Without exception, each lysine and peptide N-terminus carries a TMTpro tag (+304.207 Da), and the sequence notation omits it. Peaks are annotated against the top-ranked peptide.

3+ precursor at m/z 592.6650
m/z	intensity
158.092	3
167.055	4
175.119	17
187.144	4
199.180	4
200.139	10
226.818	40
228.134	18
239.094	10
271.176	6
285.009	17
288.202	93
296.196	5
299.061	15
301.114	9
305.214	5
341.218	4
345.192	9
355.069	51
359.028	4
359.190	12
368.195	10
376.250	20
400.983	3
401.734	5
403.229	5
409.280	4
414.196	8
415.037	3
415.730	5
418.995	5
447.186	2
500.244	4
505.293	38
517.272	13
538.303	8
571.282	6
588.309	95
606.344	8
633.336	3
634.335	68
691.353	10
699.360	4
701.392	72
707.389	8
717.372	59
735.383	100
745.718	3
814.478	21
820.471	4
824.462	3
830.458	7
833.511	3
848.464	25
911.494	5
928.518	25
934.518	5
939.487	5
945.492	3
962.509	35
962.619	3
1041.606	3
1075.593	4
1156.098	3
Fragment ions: y1+ = 175.119, y2+ = 288.202, y3+ = 403.229, y4+ = 517.272, y5+ = 588.309, y6+ = 701.392, y7+ = 814.478, y8+ = 928.518, y9+ = 1041.606, b1+ = 376.250, b2+ = 505.293, b3+ = 634.335, b4+ = 735.383, b5+ = 848.464, b6+ = 962.509, b7+ = 1075.593, y1-NH3+ = 158.092, y2-NH3+ = 271.176, y4-NH3+ = 500.244, y5-NH3+ = 571.282, y8-NH3+ = 911.494, b4-H2O+ = 717.372, b5-H2O+ = 830.458, a3+ = 606.344, a4+ = 707.389, a5+ = 820.471, a6+ = 934.518, int(LN-CO) = 200.139, int(LN) = 228.134, int(AND) = 301.114, int(LNL) = 341.218, int(IAND) = 414.196, cleaved tag = 305.214
Candidates:
#1 AEETLNLIANDIR [65%]
#2 AEETLNLIANDLR [35%]
The sequence fits with Ile and with Leu.

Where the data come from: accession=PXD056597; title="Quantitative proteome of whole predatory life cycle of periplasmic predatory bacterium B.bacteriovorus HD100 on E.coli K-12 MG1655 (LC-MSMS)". Source species: Bdellovibrio bacteriovorus HD100. Sample conditions: strain: HD100 and K-12 MG1655; material: cell pellet; genotype: wild type; medium: Ca/HEPES buffer. The digesting enzyme was trypsin. The spectra were recorded on Orbitrap Fusion Lumos.